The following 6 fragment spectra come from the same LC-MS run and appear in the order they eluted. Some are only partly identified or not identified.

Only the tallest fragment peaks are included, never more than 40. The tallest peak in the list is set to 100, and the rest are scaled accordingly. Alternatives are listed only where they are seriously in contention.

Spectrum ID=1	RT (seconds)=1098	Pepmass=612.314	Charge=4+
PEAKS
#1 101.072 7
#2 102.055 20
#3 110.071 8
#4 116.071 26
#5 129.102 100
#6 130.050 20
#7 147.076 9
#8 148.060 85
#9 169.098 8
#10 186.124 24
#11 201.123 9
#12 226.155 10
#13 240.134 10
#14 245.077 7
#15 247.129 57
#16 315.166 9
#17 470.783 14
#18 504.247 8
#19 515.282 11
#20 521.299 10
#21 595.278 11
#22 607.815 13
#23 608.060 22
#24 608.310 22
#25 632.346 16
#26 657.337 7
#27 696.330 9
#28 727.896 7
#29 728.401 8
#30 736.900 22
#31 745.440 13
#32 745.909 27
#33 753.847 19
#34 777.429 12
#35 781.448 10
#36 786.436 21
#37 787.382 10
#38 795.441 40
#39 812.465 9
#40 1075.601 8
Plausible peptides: {"VDRKLAEKDEEMEQIKRNSQ": 0.90}
Mods: none; Chemical formula: C100H172N32O37S; Cleavages seen: 9 of 19; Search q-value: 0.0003
Peak identities: [(147.076, "y1"), (504.247, "y4"), (632.346, "y5"), (745.440, "y6"), (696.330, "y11++"), (753.847, "y12++"), (812.465, "b7"), (470.783, "b8++"), (657.337, "b11++"), (787.382, "b13++"), (130.050, "y1-NH3"), (728.401, "y6-NH3"), (795.441, "b7-NH3"), (607.815, "p-H2O++++"), (608.060, "p-NH3++++"), (101.072, "Q immonium"), (102.055, "E immonium"), (608.310, "p-NH3++++ M+1")]

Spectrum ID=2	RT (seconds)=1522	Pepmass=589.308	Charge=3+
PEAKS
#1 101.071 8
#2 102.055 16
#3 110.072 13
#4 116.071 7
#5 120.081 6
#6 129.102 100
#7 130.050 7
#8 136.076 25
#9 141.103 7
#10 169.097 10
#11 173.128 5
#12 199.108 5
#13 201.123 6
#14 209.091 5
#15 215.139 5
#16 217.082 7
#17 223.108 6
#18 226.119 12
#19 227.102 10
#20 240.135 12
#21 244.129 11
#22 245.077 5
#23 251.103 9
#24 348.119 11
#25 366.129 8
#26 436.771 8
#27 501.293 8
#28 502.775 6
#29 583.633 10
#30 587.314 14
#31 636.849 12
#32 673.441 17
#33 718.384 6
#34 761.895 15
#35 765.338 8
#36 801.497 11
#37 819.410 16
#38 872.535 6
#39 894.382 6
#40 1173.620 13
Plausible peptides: {"KDSYVGDEAQSKRGIL": 0.99}
Mods: none; Chemical formula: C75H124N22O27; Cleavages seen: 9 of 15; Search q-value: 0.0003
Peak identities: [(673.441, "y6"), (801.497, "y7"), (872.535, "y8"), (436.771, "y8++"), (501.293, "y9++"), (1173.620, "y11"), (587.314, "y11++"), (636.849, "y12++"), (718.384, "y13++"), (761.895, "y14++"), (819.410, "y15++"), (244.129, "b2"), (765.338, "b7"), (894.382, "b8"), (226.119, "b2-H2O"), (227.102, "b2-NH3"), (583.633, "p-NH3+++"), (217.082, "DE-CO internal"), (223.108, "SY-CO internal"), (245.077, "DE internal"), (251.103, "SY internal"), (348.119, "DSY-H2O internal"), (366.129, "DSY internal"), (101.071, "Q immonium"), (102.055, "E immonium"), (136.076, "Y immonium")]

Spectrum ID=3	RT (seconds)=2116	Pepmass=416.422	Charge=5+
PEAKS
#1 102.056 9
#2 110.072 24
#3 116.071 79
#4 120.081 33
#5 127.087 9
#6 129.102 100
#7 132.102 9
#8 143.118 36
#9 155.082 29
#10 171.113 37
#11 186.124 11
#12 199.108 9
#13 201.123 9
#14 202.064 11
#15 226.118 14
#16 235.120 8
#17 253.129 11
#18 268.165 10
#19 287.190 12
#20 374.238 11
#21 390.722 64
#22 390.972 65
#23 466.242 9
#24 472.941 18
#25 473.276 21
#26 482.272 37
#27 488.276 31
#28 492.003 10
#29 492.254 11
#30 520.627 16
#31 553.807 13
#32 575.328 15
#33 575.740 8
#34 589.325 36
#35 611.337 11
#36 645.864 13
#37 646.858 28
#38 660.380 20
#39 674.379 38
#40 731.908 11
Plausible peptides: {"IDKVDEERYDLEAKVGKA": 0.60}
Peak identities: [(374.238, "y4"), (287.190, "y6++"), (201.123, "a2"), (102.056, "E immonium")]

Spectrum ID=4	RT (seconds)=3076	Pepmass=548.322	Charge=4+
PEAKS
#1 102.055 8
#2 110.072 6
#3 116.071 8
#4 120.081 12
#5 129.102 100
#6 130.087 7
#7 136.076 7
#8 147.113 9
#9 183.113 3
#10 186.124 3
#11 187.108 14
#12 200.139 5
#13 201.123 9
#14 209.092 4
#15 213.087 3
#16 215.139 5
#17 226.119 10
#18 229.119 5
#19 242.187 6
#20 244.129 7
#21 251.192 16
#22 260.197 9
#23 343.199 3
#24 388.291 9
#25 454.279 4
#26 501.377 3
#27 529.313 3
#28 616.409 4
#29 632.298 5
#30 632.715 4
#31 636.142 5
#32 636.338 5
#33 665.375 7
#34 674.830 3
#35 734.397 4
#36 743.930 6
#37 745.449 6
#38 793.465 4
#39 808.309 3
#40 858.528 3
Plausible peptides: {"RVPTPNVSVVDLTVRLEKPA": 0.60}
Peak identities: [(187.108, "y2"), (454.279, "b4"), (665.375, "b6"), (120.081, "b2-NH3++"), (102.055, "E immonium")]

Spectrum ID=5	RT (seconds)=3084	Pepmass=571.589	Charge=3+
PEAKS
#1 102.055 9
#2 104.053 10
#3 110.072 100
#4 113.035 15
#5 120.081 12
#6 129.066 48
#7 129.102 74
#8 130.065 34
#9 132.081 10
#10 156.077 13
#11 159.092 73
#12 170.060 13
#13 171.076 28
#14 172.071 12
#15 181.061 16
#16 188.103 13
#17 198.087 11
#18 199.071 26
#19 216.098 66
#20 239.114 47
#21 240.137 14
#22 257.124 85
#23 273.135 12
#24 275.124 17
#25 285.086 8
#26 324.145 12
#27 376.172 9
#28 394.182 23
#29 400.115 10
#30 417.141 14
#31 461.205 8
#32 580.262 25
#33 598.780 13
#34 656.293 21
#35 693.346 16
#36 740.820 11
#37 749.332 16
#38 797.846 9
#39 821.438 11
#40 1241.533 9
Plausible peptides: {"TNWDDMEKIWHHT": 0.99}
Mods: none; Chemical formula: C76H105N21O23S; Cleavages seen: 8 of 12; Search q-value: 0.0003
Peak identities: [(257.124, "y2"), (129.066, "y2++"), (394.182, "y3"), (580.262, "y4"), (693.346, "y5"), (821.438, "y6"), (598.780, "y9++"), (656.293, "y10++"), (749.332, "y11++"), (216.098, "b2"), (102.055, "y1-H2O"), (239.114, "y2-H2O"), (376.172, "y3-H2O"), (740.820, "y11-NH3++"), (797.846, "y12-NH3++"), (198.087, "b2-H2O"), (199.071, "b2-NH3"), (188.103, "a2"), (275.124, "HH internal"), (324.145, "WH internal"), (417.141, "WDD internal"), (461.205, "WHH internal"), (104.053, "M immonium"), (110.072, "H immonium"), (159.092, "W immonium")]

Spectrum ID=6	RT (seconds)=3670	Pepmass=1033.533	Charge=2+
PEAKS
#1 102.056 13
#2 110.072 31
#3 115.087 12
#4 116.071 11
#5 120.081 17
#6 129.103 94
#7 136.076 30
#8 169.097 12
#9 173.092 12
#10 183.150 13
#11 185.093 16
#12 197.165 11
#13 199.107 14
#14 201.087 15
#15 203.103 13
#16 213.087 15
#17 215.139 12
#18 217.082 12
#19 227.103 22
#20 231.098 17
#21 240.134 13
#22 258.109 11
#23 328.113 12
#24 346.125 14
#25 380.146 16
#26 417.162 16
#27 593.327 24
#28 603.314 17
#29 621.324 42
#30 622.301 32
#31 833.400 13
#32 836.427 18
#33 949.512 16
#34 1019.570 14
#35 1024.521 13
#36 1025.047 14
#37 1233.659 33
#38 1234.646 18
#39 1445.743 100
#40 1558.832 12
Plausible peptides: {"KSYELPDGQVITIGNERF": 0.90}
Mods: none; Chemical formula: C92H144N24O30; Cleavages seen: 6 of 17; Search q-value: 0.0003
Peak identities: [(622.301, "y5"), (836.427, "y7"), (949.512, "y8"), (1233.659, "y11"), (1445.743, "y13"), (1558.832, "y14"), (621.324, "b5"), (833.400, "b7"), (199.107, "b2-NH3"), (603.314, "b5-H2O"), (593.327, "a5"), (1024.521, "p-H2O++"), (185.093, "PD-CO internal"), (213.087, "PD internal"), (215.139, "IT internal"), (380.146, "SYE internal"), (102.056, "E immonium"), (120.081, "F immonium"), (136.076, "Y immonium")]

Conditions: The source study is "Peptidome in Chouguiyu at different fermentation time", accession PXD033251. organism=Siniperca chuatsi. The study profiles the peptidome of Chouguiyu, a traditional fermented mandarin fish, after 0, 4 and 8 days of fermentation, with three samples per time point. It aims to identify ACE inhibitory peptides, their precursor proteins, and the microbes whose proteases may form them. These peptides were analyzed without prior protease digestion. Instrument = Q Exactive HF; fragmentation = HCD.